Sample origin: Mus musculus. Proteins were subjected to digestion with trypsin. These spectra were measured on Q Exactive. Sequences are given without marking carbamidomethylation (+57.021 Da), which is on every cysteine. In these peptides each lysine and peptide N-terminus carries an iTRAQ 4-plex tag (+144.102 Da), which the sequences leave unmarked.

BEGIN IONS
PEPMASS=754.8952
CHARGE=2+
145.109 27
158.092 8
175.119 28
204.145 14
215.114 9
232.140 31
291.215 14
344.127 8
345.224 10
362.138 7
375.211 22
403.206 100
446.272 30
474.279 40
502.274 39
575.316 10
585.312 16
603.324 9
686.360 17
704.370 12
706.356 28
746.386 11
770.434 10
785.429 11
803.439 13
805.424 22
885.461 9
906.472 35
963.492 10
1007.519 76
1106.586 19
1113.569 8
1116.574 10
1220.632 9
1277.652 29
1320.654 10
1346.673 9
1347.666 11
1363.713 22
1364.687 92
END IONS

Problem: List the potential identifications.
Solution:
1. SGNVTTVMETIGR - 0.99

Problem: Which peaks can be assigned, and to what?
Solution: tag ion = 145.109; y(1)-NH3 = 158.092; y(1) = 175.119; a(1) = 204.145; y(2)-NH3 = 215.114; b(1) = 232.140; int MET-H2O = 344.127; y(3) = 345.224; int MET = 362.138; a(3) = 375.211; b(3) = 403.206; y(4) = 446.272; a(4) = 474.279; b(4) = 502.274; y(5) = 575.316; b(5)-H2O = 585.312; b(5) = 603.324; b(6)-H2O = 686.360; b(6) = 704.370; y(6) = 706.356; p-NH3++ = 746.386; b(7)-H2O = 785.429; b(7) = 803.439; y(7) = 805.424; y(8) = 906.472; y(9) = 1007.519; y(10) = 1106.586; y(11) = 1220.632; b(11) = 1277.652

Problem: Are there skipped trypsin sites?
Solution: None were missed.

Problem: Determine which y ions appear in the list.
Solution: y1, y3, y4, y5, y6, y7, y8, y9, y10 and y11.